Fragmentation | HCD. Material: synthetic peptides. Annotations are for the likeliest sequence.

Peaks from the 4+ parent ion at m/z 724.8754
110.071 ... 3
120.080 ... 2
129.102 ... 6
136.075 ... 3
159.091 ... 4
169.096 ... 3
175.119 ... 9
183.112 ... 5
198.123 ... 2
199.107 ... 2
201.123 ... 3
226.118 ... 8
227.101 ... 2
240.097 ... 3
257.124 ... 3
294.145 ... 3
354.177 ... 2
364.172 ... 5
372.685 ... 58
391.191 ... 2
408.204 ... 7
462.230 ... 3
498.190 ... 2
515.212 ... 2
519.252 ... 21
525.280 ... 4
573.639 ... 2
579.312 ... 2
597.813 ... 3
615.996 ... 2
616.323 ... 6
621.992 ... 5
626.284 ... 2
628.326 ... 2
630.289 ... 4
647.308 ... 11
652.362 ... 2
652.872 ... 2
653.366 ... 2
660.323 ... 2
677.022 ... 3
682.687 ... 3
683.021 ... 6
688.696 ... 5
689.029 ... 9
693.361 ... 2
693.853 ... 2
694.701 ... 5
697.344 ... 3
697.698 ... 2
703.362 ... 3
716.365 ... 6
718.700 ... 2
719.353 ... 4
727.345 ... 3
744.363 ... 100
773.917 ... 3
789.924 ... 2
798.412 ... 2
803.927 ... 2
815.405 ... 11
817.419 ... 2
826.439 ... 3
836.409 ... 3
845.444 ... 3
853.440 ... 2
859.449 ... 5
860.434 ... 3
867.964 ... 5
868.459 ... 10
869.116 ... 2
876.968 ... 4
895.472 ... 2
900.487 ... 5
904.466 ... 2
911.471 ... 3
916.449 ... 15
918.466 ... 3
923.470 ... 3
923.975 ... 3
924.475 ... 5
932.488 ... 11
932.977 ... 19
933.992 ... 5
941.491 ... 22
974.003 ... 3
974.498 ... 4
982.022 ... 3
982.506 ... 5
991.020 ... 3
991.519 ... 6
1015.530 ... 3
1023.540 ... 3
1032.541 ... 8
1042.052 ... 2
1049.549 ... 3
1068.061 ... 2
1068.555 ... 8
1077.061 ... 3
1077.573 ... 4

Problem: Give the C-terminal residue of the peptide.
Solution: Arginine [R].

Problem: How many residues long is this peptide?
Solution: It has 26 residues.

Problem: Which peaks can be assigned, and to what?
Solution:
Imm-W 159.091
int AP 169.096
y1 175.119
int VT-H2O 183.112
int PQ-CO 198.123
int VT 201.123
int PQ 226.118
b2-NH3 240.097
b2 257.124
int APQG 354.177
y7-NH3 2+ 364.172
y7 2+ 372.685
y3 391.191
y8 2+ 408.204
y4 462.230
b4 515.212
y5 519.252
b5-NH3 626.284
y6-NH3 630.289
y6 647.308
b11-NH3 2+ 652.872
b18 3+ 694.701
y7-NH3 727.345
y7 744.363
y8 815.405
b14 2+ 826.439
b7-NH3 836.409
b7 853.440
b15-H2O 2+ 867.964
b15-NH3 2+ 868.459
b15 2+ 876.968
y9 916.449
y25 3+ 923.470
b16-H2O 2+ 932.488
b16-NH3 2+ 932.977
b16 2+ 941.491
b17-H2O 2+ 982.022
b17-NH3 2+ 982.506
b17 2+ 991.020
b17 2+ isotope 991.519
b18-H2O 2+ 1032.541
b19-H2O 2+ 1068.061
b19-NH3 2+ 1068.555
b19 2+ 1077.061

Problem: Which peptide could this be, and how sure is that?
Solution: {"QQEEKPLKLQVWSGTEVTAPQGATDR": 0.99}

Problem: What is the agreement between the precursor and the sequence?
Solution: The mass error is -0.1 ppm, as the calculated m/z is 724.8754.

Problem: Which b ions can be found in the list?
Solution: b2, b4, b7, b14, b15, b16, b17, b18 and b19.

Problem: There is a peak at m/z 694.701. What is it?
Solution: Assignment for m/z 694.701: b18 3+, i.e. the first 18 residues (QQEEKPLKLQVWSGTEVT), charge 3+.